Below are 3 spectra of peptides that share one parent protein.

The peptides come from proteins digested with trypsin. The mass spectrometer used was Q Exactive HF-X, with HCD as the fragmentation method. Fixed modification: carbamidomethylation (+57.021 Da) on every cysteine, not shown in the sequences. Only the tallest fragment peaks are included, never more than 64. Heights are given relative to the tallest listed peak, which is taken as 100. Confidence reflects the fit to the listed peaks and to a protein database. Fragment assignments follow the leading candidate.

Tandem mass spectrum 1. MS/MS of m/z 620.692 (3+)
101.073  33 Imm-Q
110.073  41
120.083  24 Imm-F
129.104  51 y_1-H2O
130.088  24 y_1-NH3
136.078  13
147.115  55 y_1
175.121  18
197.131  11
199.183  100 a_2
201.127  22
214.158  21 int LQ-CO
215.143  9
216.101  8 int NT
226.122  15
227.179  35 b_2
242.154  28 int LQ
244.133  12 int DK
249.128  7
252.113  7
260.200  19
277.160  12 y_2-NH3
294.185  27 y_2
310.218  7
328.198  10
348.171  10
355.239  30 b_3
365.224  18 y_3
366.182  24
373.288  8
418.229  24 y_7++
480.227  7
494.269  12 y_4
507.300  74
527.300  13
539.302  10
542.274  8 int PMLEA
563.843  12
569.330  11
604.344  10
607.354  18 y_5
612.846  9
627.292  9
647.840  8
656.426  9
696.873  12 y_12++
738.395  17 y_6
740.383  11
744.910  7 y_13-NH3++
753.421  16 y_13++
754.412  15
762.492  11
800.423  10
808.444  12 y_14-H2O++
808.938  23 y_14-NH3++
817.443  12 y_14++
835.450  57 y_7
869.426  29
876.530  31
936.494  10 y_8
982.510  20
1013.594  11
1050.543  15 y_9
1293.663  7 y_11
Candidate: LLQIVDKNTPMLEAFK 99%

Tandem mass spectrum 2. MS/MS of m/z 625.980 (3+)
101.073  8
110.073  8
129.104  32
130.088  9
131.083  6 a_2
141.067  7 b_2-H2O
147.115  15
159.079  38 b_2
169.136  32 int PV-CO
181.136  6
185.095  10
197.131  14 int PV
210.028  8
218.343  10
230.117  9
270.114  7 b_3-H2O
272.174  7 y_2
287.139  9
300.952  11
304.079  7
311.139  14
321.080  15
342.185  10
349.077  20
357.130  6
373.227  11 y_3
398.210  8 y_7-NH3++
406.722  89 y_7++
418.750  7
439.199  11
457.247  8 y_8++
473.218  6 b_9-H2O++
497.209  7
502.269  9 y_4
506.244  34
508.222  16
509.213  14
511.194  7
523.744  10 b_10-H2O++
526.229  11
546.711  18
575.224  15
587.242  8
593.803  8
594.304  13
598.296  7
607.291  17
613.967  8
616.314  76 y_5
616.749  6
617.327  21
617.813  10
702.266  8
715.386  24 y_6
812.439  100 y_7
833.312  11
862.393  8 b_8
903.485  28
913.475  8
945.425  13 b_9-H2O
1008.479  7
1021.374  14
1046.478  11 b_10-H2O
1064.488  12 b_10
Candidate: GTEEKTSETTPVNETPR 99%

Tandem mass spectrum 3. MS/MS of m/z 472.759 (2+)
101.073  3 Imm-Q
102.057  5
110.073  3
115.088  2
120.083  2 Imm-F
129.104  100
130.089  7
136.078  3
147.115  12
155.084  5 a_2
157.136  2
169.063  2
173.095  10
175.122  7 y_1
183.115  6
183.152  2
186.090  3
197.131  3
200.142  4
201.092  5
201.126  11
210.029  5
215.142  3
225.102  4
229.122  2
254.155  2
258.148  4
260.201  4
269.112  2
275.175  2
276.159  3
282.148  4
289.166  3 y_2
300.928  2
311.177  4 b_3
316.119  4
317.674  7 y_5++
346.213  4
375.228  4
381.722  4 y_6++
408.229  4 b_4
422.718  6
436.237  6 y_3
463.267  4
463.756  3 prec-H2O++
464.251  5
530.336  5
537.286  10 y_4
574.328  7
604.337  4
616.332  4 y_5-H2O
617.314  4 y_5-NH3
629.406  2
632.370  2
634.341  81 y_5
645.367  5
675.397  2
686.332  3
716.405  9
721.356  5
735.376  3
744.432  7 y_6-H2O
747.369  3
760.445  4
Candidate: [-17.0265]-QAKPTFNR 99%
Probable co-eluting peptide: AEDVAIAQK, 2+, precursor 472.76. Ions: y_1 at 147.115; b_2 at 201.092; y_2 at 275.175; b_3 at 316.119; y_3 at 346.213; y_5 at 530.336; y_6 at 629.406

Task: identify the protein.
Cell division protein FtsZ (ftsZ, A0A1D2K4K9, Brochothrix thermosphacta).

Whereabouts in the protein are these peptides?
LLQIVDKNTPMLEAFK (169-184), QAKPTFNR (323-330), GTEEKTSETTPVNETPR (337-353).

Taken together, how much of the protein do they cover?
41 of 376 residues (11%).